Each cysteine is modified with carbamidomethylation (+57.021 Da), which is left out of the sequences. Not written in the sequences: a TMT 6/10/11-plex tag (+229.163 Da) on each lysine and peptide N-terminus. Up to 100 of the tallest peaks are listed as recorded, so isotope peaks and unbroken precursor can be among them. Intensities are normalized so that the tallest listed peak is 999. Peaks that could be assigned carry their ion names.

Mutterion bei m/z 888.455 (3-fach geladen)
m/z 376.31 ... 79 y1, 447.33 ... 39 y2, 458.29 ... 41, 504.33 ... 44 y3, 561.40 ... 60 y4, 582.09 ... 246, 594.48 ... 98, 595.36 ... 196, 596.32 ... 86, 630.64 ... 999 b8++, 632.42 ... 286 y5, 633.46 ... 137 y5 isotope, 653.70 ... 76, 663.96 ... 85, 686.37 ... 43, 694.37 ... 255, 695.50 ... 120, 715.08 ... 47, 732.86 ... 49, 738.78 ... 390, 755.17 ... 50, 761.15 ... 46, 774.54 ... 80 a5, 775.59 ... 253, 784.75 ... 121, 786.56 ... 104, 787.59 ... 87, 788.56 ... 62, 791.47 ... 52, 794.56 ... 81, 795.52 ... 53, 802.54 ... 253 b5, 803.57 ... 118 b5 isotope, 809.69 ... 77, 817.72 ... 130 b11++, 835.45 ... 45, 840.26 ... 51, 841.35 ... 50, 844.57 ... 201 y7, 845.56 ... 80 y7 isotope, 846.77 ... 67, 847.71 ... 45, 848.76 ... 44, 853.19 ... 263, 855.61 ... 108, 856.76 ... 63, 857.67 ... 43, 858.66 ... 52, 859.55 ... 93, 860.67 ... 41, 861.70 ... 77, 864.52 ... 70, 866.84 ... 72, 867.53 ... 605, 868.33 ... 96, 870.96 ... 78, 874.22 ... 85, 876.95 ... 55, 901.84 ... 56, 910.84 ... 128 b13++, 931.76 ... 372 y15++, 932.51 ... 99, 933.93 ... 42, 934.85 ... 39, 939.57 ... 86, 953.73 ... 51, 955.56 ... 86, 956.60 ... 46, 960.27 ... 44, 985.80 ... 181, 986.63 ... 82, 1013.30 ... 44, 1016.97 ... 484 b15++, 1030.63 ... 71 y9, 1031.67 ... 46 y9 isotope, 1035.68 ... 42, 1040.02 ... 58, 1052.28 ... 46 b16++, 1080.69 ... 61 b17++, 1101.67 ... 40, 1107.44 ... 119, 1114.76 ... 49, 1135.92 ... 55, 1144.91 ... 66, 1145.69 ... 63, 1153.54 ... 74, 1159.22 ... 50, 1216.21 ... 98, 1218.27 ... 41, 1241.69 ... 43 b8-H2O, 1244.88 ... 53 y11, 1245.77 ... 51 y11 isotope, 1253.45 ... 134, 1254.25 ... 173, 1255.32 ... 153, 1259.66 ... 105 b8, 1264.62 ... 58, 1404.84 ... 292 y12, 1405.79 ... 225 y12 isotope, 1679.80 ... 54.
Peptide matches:
1) ENISEWRN[Deamidated]CTIVSPDAGGAK (prob. 60%)
2) EN[Deamidated]ISEWRNCTIVSPDAGGAK (prob. 20%)
3) ENISEWR[Deamidated]NCTIVSPDAGGAK (prob. 10%)
From protein: Ribose-phosphate pyrophosphokinase 1 (PRPS1, P60891); Position in protein: 157-176

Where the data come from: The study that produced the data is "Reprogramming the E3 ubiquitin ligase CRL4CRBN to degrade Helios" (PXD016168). The sample was prepared from Homo sapiens. Sample details: run type: fraction series; strain: Jurkat; material: cells; health: T-cell acute lymphoblastic leukemia cell line; time: 4 hours; tmt channels: vehicle (DMSO) x3, ALV1 1 µM, ALV2 1 µM; fraction: 19. The protease here was trypsin. Measured on Orbitrap Fusion Lumos (CID). Fragment m/z values are accurate only to about 0.5.